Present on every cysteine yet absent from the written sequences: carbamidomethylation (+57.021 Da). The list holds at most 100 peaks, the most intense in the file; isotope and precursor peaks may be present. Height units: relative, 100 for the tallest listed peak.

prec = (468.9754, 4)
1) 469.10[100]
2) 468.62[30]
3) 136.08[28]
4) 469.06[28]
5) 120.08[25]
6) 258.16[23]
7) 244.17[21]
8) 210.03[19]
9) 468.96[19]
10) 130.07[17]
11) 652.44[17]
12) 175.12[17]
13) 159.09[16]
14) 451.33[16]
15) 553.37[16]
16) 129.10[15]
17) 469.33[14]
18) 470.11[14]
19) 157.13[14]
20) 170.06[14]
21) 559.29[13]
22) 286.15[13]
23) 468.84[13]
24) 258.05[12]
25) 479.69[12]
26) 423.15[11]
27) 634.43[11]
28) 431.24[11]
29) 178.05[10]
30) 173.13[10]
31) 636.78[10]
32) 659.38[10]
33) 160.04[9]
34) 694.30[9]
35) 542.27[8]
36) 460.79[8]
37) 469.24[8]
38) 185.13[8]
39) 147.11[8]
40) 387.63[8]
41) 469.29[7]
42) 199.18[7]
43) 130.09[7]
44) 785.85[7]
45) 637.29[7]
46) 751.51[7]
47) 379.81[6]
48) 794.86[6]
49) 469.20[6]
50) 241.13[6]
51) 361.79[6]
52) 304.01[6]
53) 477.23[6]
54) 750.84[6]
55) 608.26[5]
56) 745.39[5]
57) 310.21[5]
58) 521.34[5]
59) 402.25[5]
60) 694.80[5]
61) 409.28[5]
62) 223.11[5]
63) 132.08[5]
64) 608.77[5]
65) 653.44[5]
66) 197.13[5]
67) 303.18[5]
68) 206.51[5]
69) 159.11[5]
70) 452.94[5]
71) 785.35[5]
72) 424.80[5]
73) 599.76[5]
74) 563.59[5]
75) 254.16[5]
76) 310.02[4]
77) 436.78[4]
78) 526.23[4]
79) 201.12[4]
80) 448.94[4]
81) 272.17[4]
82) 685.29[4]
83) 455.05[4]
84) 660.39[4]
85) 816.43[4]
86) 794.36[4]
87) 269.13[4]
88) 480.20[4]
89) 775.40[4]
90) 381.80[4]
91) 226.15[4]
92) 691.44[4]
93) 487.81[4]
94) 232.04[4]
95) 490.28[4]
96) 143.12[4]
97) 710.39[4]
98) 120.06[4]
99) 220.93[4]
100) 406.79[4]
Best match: IATSLDGFDVASVQQQR with a calcium ion in place of two protons (+37.947 Da) (unlocalised) (high, 90%)
Source protein: Perilipin-3 (PLIN3, O60664); Position in protein: 214-230; Species: Homo sapiens; Measured neutral mass: 1871.872 Da
Peak annotations:
y1: 175.12
y2: 303.18
y3: 431.24
y4: 559.29
y6: 745.39
y7: 816.43
y11++: 636.78
y12++: 694.30
y13++: 750.84
y14++: 794.36
b2: 185.13
y4-NH3: 542.27
y9-NH3++: 526.23
y10-NH3++: 599.76
y12-H2O++: 685.29
y14-H2O++: 785.35
y14-NH3++: 785.85
a2: 157.13
immonium F: 120.08
y11++ iso1: 637.29
y12++ iso1: 694.80
y14++ iso1: 794.86

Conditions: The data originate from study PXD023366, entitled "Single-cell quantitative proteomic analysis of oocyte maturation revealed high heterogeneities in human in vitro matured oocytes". The analysed material came from Homo sapiens. Sample conditions: material: oocyte (single cell); time: metaphase II; treatment: in vitro maturation. Protein cleavage by trypsin. MS instrument: Q Exactive HF | fragmentation: HCD.